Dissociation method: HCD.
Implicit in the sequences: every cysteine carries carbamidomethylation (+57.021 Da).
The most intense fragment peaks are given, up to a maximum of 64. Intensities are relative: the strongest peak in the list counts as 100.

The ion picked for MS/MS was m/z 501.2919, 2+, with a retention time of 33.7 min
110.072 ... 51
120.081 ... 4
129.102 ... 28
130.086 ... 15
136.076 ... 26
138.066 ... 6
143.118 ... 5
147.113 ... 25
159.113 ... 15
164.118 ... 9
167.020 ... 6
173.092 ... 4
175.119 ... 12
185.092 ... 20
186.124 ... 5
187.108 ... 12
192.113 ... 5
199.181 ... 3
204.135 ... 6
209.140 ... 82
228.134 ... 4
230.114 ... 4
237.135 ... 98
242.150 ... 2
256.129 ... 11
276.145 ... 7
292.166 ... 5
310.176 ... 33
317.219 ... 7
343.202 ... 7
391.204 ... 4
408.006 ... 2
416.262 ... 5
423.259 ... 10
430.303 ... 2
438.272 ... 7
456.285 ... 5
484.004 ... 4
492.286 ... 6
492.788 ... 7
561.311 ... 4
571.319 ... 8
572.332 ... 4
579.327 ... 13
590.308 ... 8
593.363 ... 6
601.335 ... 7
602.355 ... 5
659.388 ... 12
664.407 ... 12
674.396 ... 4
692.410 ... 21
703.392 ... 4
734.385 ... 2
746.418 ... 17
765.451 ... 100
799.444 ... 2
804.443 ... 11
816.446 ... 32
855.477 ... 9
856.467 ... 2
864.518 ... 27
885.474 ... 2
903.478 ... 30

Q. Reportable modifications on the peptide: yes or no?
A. No modification to report.

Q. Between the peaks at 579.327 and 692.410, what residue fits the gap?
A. Measured gap 113.083 versus residue mass 113.084: a match to leucine or isoleucine (L/I).

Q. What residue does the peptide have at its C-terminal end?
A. Lysine, i.e. K.

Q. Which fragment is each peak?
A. 147.11: y1+ +K; 310.18: y2+ +Y; 423.26: y3+ +L; 593.36: y5+ +GL; 664.41: y6+ +A; 765.45: y7+ +T; 864.52: y8+ +V; 237.14: b2+ +HV; 579.33: b6+; 692.41: b7+ +L; 855.48: b8+ +Y; 129.10: y1-H2O+; 130.09: y1-NH3+; 292.17: y2-H2O+; 561.31: b6-H2O+; 674.40: b7-H2O+; 209.14: a2+; 492.29: precursor-H2O++; 173.09: int. TA; 230.11: int. TAG; 242.15: int. AGL; 110.07: immonium H; 136.08: immonium Y; 492.79: precursor-H2O++ iso1

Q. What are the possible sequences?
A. {"HVTAGLLYK": "99%"}

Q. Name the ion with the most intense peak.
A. m/z 765.451 corresponds to y7+, i.e. the last 7 residues (TAGLLYK), charge 1+.